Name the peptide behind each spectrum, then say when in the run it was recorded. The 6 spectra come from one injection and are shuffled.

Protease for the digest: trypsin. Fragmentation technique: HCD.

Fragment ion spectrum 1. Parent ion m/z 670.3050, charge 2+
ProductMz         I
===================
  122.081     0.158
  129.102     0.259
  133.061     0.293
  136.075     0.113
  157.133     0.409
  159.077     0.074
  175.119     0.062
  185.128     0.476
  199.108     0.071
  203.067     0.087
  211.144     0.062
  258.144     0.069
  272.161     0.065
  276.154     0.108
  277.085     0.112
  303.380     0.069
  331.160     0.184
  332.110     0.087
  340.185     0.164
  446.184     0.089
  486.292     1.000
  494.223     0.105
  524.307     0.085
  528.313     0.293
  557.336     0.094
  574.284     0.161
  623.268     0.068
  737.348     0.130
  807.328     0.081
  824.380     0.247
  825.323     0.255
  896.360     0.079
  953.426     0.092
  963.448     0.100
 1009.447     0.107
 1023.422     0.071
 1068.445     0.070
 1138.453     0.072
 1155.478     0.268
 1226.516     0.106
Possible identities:
- IASDESYKDPTN	0.99
Fragment ions: y1 at 133.061, imm(Y) at 136.075, a2 at 157.133, int(AS) at 159.077, b2 at 185.128, int(PT) at 199.108, int(SD) at 203.067, b3 at 272.161, y3 at 331.160, int(SDE) at 332.110, y4 at 446.184, int(SYKD) at 494.223, y5 at 574.284, y6 at 737.348, y7 at 824.380, y8 at 953.426, b9 at 1009.447, y9 at 1068.445, y10-NH3 at 1138.453, y10 at 1155.478, y11 at 1226.516
Retention time: 11.8 min

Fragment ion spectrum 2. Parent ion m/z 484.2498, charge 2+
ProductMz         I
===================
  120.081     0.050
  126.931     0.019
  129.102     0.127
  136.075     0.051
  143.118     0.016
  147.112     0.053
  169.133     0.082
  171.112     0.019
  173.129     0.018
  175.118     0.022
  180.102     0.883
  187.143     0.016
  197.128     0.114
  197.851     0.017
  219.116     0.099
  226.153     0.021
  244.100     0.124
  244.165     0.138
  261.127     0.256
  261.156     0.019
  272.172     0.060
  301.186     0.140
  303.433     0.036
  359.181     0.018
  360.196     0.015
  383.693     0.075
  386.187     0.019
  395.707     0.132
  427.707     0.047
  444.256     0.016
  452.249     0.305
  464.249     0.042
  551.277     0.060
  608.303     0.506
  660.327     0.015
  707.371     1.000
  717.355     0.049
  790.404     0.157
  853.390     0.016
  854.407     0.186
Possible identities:
- LM[Oxidation]VGSYGPK	0.99
Fragment ions: y1-H2O at 129.102, imm(Y) at 136.075, y1 at 147.112, b2-CH4SO at 197.128, y2-H2O at 226.153, y2 at 244.165, b2 at 261.127, y3 at 301.186, b3 at 360.196, y8-CH4SO(2+) at 395.707, y8(2+) at 427.707, prec-CH4SO(2+) at 452.249, y4 at 464.249, y5 at 551.277, y6 at 608.303, y7 at 707.371, y8-CH4SO at 790.404, y8 at 854.407
Retention time: 19.0 min

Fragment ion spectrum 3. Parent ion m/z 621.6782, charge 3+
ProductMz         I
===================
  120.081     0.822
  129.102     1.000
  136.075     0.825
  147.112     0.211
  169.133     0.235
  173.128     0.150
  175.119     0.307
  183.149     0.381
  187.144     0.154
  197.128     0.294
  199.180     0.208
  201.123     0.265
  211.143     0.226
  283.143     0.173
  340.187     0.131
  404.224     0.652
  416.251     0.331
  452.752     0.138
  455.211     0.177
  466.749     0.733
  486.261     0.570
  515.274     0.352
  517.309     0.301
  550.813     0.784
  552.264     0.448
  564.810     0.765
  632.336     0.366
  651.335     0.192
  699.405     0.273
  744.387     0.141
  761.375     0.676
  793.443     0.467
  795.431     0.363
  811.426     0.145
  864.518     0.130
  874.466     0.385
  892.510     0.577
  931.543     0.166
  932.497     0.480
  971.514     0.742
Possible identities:
- KLPPLEDVPLEDIGATR	0.99
Fragment ions: y1 at 175.119, int(PLE) at 340.187, y4 at 404.224, int(PLED) at 455.211, y9(2+) at 486.261, y5 at 517.309, int(PPLED) at 552.264, y6 at 632.336, int(PPLEDV) at 651.335, y7 at 761.375, b7 at 793.443, y15(2+) at 811.426, a8 at 864.518, y8 at 874.466, b8 at 892.510, y9 at 971.514
Retention time: 63.5 min

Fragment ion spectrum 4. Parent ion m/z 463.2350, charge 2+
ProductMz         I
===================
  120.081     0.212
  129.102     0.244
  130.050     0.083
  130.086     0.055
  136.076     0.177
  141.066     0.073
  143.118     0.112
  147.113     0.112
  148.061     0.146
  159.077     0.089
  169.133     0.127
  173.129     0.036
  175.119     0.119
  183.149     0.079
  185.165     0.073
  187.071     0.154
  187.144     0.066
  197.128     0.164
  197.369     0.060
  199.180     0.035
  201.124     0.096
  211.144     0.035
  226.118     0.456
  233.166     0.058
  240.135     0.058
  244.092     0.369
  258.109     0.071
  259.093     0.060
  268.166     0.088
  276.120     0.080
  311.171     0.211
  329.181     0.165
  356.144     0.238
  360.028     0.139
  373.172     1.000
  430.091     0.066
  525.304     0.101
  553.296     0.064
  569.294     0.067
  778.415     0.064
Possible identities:
- ADGLPVPQE	0.99
Fragment ions: y1-H2O at 130.050, y1 at 148.061, a2 at 159.077, int(PV-CO) at 169.133, int(LP-CO) at 183.149, b2 at 187.071, int(PV) at 197.128, int(LP) at 211.144, int(PQ) at 226.118, b3 at 244.092, y2-H2O at 258.109, y2-NH3 at 259.093, int(GLP) at 268.166, y2 at 276.120, y3-NH3 at 356.144, y3 at 373.172, a6 at 525.304, b6 at 553.296, y5 at 569.294, b8 at 778.415
Retention time: 38.9 min

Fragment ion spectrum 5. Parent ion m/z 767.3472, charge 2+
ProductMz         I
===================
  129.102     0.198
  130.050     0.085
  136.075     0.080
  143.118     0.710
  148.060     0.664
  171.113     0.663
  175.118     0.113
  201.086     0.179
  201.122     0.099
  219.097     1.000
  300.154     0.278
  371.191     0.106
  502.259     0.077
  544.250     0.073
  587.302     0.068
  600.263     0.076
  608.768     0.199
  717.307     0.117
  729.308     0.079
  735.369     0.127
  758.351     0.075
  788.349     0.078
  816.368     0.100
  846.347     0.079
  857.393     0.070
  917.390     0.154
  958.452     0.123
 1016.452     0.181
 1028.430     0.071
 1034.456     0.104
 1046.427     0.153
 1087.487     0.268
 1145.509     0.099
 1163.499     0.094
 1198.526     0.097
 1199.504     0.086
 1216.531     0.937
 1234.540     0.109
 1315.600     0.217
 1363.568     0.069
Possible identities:
- GIEAENDKTEEVAE	0.99
Fragment ions: y1-H2O at 130.050, a2 at 143.118, y1 at 148.060, b2 at 171.113, y2-H2O at 201.086, y2 at 219.097, b3 at 300.154, b4 at 371.191, b10(2+) at 544.250, b11(2+) at 608.768, b7 at 729.308, b8 at 857.393, b9 at 958.452, y9-H2O at 1016.452, y9 at 1034.456, b10 at 1087.487, y10 at 1163.499, b11-H2O at 1198.526, b11-NH3 at 1199.504, b11 at 1216.531, y11 at 1234.540, b12 at 1315.600
Retention time: 16.4 min

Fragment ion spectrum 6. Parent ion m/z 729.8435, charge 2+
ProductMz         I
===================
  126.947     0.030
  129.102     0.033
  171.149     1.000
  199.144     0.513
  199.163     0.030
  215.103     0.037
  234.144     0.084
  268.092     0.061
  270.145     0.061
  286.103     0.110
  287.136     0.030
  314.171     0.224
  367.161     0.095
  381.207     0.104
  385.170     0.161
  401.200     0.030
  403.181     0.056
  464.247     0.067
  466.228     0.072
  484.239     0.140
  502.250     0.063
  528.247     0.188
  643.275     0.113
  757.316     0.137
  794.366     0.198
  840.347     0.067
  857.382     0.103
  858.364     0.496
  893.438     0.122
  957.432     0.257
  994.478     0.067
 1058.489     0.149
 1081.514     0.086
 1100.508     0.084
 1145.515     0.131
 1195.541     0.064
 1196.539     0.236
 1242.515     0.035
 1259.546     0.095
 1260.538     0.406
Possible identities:
- VVDSTVTNN[Deamidated]M[Oxidation]FSK	0.98
Fragment ions: y1-H2O at 129.102, a2 at 171.149, b2 at 199.144, int(VD) at 215.103, y2 at 234.144, b3 at 314.171, b4 at 401.200, int(VDST) at 403.181, y4-CH4SO at 464.247, b5-H2O at 484.239, b5 at 502.250, y4 at 528.247, y5 at 643.275, y6 at 757.316, y7-CH4SO at 794.366, y7-H2O at 840.347, y7 at 858.364, y8-CH4SO at 893.438, y8 at 957.432, y9-CH4SO at 994.478, y9 at 1058.489, y10-CH4SO at 1081.514, y10 at 1145.515, y11-CH4SO at 1196.539, y11 at 1260.538
Retention time: 21.4 min